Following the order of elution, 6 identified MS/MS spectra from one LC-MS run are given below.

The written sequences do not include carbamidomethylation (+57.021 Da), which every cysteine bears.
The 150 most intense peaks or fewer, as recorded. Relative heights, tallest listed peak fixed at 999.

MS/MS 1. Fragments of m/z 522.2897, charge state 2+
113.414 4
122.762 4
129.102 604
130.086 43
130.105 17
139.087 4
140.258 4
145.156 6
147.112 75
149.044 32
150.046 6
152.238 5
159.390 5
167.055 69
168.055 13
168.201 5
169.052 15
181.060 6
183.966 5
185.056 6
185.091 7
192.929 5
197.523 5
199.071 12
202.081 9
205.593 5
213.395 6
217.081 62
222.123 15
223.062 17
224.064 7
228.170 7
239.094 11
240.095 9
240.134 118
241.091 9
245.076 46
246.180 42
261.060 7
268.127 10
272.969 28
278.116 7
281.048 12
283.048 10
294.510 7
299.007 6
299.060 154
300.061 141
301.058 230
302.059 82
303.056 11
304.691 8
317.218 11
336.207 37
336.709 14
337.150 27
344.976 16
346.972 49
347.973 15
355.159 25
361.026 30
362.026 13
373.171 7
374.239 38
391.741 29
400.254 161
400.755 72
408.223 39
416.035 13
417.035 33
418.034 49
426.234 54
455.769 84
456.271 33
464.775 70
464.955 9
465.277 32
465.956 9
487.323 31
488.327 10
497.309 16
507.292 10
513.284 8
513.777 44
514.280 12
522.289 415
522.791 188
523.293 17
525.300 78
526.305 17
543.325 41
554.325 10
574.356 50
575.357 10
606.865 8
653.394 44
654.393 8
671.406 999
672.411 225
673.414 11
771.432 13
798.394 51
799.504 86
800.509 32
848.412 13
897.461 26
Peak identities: y1-H2O 129.102, y1-NH3 130.086, y1-H2O isotope 130.105, y1 147.112, internal-PS 185.091, a2 217.081, y2-H2O 228.170, b2 245.076, y2 246.180, y3 317.218, y7++ 336.207, y7++ isotope 336.709, b3-H2O 355.159, b3 373.171, y4 374.239, y8-NH3++ 391.741, y8++ 400.254, y8++ isotope 400.755, internal-PSLGA 426.234, y9-H2O++ 455.769, y9-H2O++ isotope 456.271, y9++ 464.775, y9++ isotope 465.277, y5 487.323, y5 isotope 488.327, parent-H2O++ 513.284, parent-NH3++ 513.777, parent-NH3++ isotope 514.280, parent++ 522.289, parent++ isotope 522.791, parent++ 2nd isotope 523.293, internal-PSLGAV 525.300, internal-PSLGAV isotope 526.305, y6 574.356, y6 isotope 575.357, y7-H2O 653.394, y7-H2O isotope 654.393, y7 671.406, y7 isotope 672.411, y7 2nd isotope 673.414, b8 798.394, y8 799.504, y8 isotope 800.509, b9 897.461
Peptide matches:
  DEKPSLGAVK | 0.99
Mods: none | Error: -1.0 ppm

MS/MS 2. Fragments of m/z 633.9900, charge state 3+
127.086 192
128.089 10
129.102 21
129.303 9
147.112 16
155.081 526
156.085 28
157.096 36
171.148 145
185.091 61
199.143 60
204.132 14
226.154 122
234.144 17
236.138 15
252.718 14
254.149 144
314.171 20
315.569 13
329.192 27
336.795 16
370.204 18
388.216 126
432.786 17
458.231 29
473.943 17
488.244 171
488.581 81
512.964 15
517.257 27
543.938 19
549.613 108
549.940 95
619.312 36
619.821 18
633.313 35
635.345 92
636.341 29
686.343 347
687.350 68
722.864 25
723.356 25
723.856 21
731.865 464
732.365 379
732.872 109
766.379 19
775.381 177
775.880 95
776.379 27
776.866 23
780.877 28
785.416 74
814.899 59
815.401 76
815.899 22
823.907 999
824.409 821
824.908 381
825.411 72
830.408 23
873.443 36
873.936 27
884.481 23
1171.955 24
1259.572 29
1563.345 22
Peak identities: a2 127.086, a2 isotope 128.089, y1-H2O 129.102, y1 147.112, b2 155.081, b2 isotope 156.085, internal-PS-CO 157.096, internal-PS 185.091, y2 204.132, a3 226.154, b3-H2O 236.138, b3 254.149, y4-H2O 370.204, y4 388.216, y12++ 619.312, y14-H2O++ 722.864, y14-NH3++ 723.356, y14-NH3++ isotope 723.856, y14++ 731.865, y14++ isotope 732.365, y14++ 2nd isotope 732.872, y15-H2O++ 766.379, y15++ 775.381, y15++ isotope 775.880, y15++ 2nd isotope 776.379, y16-H2O++ 814.899, y16-NH3++ 815.401, y16-NH3++ isotope 815.899, y16++ 823.907, y16++ isotope 824.409, y16++ 2nd isotope 824.908, y16++ 3rd isotope 825.411, y17++ 873.443, y17++ isotope 873.936
Peptide matches:
  GPVPSPQTYRPSSASPSGK | 0.90
Mods: none | Error: -0.2 ppm

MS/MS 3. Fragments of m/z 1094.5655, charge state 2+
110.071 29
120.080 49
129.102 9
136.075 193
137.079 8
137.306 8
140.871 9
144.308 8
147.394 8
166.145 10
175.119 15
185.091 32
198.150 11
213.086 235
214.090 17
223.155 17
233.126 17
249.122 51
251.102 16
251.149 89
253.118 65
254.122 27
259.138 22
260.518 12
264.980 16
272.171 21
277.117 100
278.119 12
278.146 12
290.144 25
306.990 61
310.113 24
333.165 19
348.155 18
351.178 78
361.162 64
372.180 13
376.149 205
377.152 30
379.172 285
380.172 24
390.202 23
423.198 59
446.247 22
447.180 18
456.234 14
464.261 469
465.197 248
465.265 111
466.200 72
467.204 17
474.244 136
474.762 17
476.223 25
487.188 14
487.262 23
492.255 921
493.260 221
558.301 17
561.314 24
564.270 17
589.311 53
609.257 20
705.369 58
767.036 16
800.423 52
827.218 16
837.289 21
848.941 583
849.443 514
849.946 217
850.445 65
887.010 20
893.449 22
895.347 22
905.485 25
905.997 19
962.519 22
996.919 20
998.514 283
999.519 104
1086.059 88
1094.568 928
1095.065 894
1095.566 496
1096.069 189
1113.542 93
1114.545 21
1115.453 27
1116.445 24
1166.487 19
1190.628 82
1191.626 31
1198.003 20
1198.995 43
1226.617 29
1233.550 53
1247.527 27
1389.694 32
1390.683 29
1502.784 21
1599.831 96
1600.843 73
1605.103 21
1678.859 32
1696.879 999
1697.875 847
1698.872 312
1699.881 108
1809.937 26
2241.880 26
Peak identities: imm. H 110.071, imm. F 120.080, imm. Y 136.075, imm. Y isotope 137.079, y1 175.119, internal-HL-CO 223.155, internal-HL 251.149, y2 272.171, internal-DGH 310.113, a4 351.178, b4-H2O 361.162, b4 379.172, b4 isotope 380.172, internal-LDGH 423.198, a5 464.261, a5 isotope 465.265, b5-H2O 474.244, y4 487.262, b5 492.255, b5 isotope 493.260, y5 558.301, a6 561.314, b6 589.311, y6 705.369, y14++ 800.423, y15++ 848.941, y15++ isotope 849.443, y15++ 2nd isotope 849.946, y15++ 3rd isotope 850.445, y16++ 905.485, b9 962.519, y9 998.514, y9 isotope 999.519, parent-NH3++ 1086.059, parent++ 1094.568, parent++ isotope 1095.065, parent++ 2nd isotope 1095.566, parent++ 3rd isotope 1096.069, y10 1113.542, y10 isotope 1114.545, b11 1190.628, b11 isotope 1191.626, y11 1226.617, y12 1389.694, y13 1502.784, y14 1599.831, y14 isotope 1600.843, y15-H2O 1678.859, y15 1696.879, y15 isotope 1697.875, y15 2nd isotope 1698.872, y15 3rd isotope 1699.881, y16 1809.937
Peptide matches:
  PGSHLPPLYLDGHVFASQPR | 0.99
Mods: none | Error: -2.8 ppm

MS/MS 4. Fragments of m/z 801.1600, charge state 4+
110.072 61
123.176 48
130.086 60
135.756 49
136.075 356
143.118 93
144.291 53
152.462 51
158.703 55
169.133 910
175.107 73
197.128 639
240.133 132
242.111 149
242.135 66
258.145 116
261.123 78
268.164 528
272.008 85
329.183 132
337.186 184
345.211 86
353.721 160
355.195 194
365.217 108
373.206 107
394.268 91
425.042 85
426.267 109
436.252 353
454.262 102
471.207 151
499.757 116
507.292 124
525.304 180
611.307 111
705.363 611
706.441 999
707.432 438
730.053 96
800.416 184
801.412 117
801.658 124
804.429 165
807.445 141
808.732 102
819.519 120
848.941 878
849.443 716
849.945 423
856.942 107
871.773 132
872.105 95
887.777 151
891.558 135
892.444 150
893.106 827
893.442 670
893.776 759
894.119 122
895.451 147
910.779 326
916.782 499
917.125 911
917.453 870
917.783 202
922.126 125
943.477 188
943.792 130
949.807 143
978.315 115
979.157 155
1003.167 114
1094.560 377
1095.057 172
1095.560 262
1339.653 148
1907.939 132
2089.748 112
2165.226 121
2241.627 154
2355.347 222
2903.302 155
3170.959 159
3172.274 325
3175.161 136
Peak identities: imm. H 110.072, imm. Y 136.075, a2 169.133, b2 197.128, internal-VAS-H2O 240.133, internal-PGS 242.111, internal-VAS 258.145, b3 268.164, b4-H2O 337.186, b4 355.195, a5 426.267, b5-H2O 436.252, b5 454.262, y9++ 499.757, b6-H2O 507.292, b6 525.304, y6 705.363, y7 804.429, y15++ 848.941, y15++ isotope 849.443, y15++ 2nd isotope 849.945, y25+++ 893.106, y25+++ isotope 893.442, y25+++ 2nd isotope 893.776, y26+++ 916.782, y27+++ 949.807, y20++ 1094.560, y20++ isotope 1095.057, y20++ 2nd isotope 1095.560
Peptide matches:
  PVASVAPSASM(+15.99)PGSHLPPLYLDGHVFASQPR | 0.90
Mods: oxidation on M11 | Error: +1.0 ppm

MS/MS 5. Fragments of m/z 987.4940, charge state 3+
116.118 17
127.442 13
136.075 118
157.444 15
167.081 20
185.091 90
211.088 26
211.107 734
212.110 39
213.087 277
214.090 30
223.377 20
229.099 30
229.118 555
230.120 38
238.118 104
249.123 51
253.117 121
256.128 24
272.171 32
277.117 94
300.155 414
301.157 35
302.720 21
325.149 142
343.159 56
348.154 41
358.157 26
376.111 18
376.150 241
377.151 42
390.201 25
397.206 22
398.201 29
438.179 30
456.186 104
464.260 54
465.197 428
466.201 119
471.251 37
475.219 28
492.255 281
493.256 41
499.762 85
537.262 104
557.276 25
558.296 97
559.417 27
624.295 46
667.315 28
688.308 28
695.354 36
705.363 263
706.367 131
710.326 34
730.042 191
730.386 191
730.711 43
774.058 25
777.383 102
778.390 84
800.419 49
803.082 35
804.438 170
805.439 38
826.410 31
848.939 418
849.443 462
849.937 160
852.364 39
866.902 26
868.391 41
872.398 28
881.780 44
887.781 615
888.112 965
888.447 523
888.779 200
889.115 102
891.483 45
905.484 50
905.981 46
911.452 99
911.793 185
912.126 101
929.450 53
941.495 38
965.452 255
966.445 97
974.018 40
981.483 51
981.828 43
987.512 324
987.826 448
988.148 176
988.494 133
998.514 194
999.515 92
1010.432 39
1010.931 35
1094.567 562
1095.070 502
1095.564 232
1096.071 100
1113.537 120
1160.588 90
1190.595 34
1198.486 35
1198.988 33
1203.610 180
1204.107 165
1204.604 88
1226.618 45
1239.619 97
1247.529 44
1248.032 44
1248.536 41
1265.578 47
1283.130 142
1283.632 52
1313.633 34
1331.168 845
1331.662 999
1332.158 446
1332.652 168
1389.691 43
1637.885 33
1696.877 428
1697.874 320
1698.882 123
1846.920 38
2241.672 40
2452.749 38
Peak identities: imm. Y 136.075, internal-PS-H2O 167.081, internal-PS 185.091, b2-H2O 211.107, b2-H2O isotope 212.110, internal-MP 229.099, b2 229.118, b2 isotope 230.120, internal-APS-H2O 238.118, internal-APS 256.128, y2 272.171, b3 300.155, b3 isotope 301.157, internal-PSAS 343.159, internal-SASM 377.151, b4 397.206, y8++ 471.251, internal-PGSHL 492.255, internal-PGSHL isotope 493.256, y9++ 499.762, b6-H2O 537.262, y10++ 557.276, y5 558.296, b7-H2O 624.295, y12++ 695.354, y6 705.363, y6 isotope 706.367, b16-H2O++ 777.383, y14++ 800.419, y7 804.438, y7 isotope 805.439, y15++ 848.939, y15++ isotope 849.443, y15++ 2nd isotope 849.937, y25+++ 887.781, y25+++ isotope 888.112, y25+++ 2nd isotope 888.447, y25+++ 3rd isotope 888.779, y16++ 905.484, y16++ isotope 905.981, y26+++ 911.452, y26+++ isotope 911.793, y26+++ 2nd isotope 912.126, y8 941.495, y17++ 974.018, parent-H2O+++ 981.483, y9 998.514, y9 isotope 999.515, y20++ 1094.567, y20++ isotope 1095.070, y20++ 2nd isotope 1095.564, y20++ 3rd isotope 1096.071, y10 1113.537, y22++ 1203.610, y22++ isotope 1204.107, y22++ 2nd isotope 1204.604, y11 1226.618, y25++ 1331.168, y25++ isotope 1331.662, y25++ 2nd isotope 1332.158, y25++ 3rd isotope 1332.652, y12 1389.691, y15 1696.877, y15 isotope 1697.874, y15 2nd isotope 1698.882
Peptide matches:
  (+42.01)-SVAPSASMPGSHLPPLYLDGHVFASQPR | 0.99
Mods: acetylation on the N-terminus | Error: -1.7 ppm

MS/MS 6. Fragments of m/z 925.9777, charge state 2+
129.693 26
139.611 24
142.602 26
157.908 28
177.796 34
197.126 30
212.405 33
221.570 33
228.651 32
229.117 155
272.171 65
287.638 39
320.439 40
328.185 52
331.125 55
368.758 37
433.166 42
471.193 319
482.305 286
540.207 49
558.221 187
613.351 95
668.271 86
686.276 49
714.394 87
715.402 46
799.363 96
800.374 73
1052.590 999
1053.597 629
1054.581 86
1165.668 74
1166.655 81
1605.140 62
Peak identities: internal-LD 229.117, y2 272.171, internal-DSQ 331.125, b4 471.193, y4 482.305, b5-H2O 540.207, b5 558.221, y5 613.351, b6-H2O 668.271, b6 686.276, y6 714.394, y6 isotope 715.402, b7 799.363, y9 1052.590, y9 isotope 1053.597, y10 1165.668
Peptide matches:
  (-17.03)-QMLDSQLPQLTMPLPR | 0.99
Mods: cyclisation to pyroglutamate on the N-terminus | Error: -1.2 ppm

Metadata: The biological material was derived from Homo sapiens. For these spectra the fragmentation method was HCD.